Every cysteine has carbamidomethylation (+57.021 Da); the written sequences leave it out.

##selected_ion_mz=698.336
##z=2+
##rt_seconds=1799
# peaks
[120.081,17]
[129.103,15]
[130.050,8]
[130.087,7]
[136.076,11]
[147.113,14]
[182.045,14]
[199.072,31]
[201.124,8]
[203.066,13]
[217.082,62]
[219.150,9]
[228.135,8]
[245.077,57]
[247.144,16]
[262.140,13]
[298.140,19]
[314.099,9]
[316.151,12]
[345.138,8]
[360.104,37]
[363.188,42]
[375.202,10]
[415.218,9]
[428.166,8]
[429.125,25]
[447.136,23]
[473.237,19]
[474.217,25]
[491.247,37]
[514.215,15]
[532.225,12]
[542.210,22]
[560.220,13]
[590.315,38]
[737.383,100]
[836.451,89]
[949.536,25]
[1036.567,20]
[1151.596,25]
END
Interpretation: N[Deamidated]EDSLVFVQTDK
ID confidence: confident, 99%
PTMs: deamidation on N1 | Formula: C60H94N14O24 | Calculated monoisotopic mass: 1394.6565 Da | Share of listed intensity explained: 90% | Cleavages seen: 10 of 11 | Protein's organism: Homo sapiens | Observed mass: 1394.657 Da | Residues whose order the peaks leave open: N1-E2
Assigned peaks: {"120.081": "imm(F)", "129.103": "y1-H2O", "130.087": "y1-NH3", "147.113": "y1", "201.124": "int. SL", "203.066": "int. DS", "217.082": "a2", "219.150": "int. VF-CO", "228.135": "int. VQ", "245.077": "b2", "247.144": "int. VF", "262.140": "y2", "298.140": "int. DSL-H2O", "316.151": "int. DSL", "345.138": "int. QTD", "360.104": "b3", "363.188": "y3", "375.202": "int. FVQ", "415.218": "int. DSLV", "429.125": "b4-H2O", "447.136": "b4", "473.237": "y4-H2O", "474.217": "y4-NH3", "491.247": "y4", "532.225": "a5", "542.210": "b5-H2O", "560.220": "b5", "590.315": "y5", "737.383": "y6", "836.451": "y7", "949.536": "y8", "1036.567": "y9", "1151.596": "y10"}

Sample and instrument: The sample originates from Homo sapiens. Sample conditions: material: cord blood serum; clinical group: HLA-conferred type 1 diabetes risk; time: birth. The peptides come from proteins digested with trypsin. Setup: Q Exactive HF, HCD.